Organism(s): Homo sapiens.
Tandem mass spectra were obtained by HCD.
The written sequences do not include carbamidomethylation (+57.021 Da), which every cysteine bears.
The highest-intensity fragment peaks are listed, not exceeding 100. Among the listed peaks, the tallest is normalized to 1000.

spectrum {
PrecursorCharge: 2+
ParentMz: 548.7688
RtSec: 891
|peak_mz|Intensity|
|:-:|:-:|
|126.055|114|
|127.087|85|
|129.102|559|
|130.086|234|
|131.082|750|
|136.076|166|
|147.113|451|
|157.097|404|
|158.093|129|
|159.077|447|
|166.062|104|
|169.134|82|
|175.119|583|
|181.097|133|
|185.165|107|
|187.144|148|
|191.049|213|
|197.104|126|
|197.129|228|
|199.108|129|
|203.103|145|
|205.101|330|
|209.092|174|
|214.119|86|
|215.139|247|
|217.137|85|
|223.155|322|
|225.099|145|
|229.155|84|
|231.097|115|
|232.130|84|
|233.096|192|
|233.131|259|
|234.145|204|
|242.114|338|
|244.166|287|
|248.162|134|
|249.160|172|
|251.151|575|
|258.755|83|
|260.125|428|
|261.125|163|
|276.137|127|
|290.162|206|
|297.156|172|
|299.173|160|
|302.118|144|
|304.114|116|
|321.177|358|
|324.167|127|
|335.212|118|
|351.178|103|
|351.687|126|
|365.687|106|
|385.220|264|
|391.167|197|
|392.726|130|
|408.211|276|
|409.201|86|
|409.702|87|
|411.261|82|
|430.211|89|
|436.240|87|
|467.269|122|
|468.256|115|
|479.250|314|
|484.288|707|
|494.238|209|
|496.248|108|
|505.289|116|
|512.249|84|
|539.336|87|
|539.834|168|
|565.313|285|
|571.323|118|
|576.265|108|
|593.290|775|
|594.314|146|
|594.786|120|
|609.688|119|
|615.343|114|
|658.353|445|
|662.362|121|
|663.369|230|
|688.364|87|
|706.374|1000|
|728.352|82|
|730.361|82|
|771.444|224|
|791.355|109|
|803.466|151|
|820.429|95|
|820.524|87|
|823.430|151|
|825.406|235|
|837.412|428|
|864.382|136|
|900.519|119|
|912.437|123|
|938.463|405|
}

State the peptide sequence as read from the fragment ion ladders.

Charge 2+ and m/z 548.7688 put the neutral mass of the precursor at 1095.523 Da.

The y ladder begins at 19.018 (water plus a proton) and is read from the C-terminus:
y1 147.113: +128.095 = K
y2 234.145: +87.032 = S
y3 321.177: +87.032 = S
y4 408.211: +87.034 = S
y5 479.250: +71.039 = A
y6 593.290: +114.040 = N
y7 706.374: +113.084 = L/I
y8 837.412: +131.038 = M
y9 938.463: +101.051 = T
The last y ion falls 158.07 short of MH+, which corresponds to possibly A + S, or G + T

b ladder (N-terminus first), start = proton (1.007):
b2 159.077: +158.070 = possibly A + S, or G + T
b3 260.125: +101.048 = T
b4 391.167: +131.042 = M

From these steps alone: (158.070 Da)TMLNASSSK. L stands for leucine or isoleucine, which have the same mass.

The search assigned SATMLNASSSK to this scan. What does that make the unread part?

158.070 Da is SA, whose residues add up to 158.069.
Whole peptide: calculated 1095.523 Da, measured 1095.523.

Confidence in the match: confident, 99%
Fragment assignments: 129.102: y1-H2O, 130.086: y1-NH3, 131.082: a2, 147.113: y1, 159.077: b2, 232.130: a3, 234.145: y2, 242.114: b3-H2O, 260.125: b3, 299.173: int(LNA), 321.177: y3, 391.167: b4, 408.211: y4, 430.211: int(MLNA), 479.250: y5, 496.248: y10-H2O^2, 576.265: y6-NH3, 593.290: y6, 688.364: y7-H2O, 706.374: y7, 837.412: y8, 938.463: y9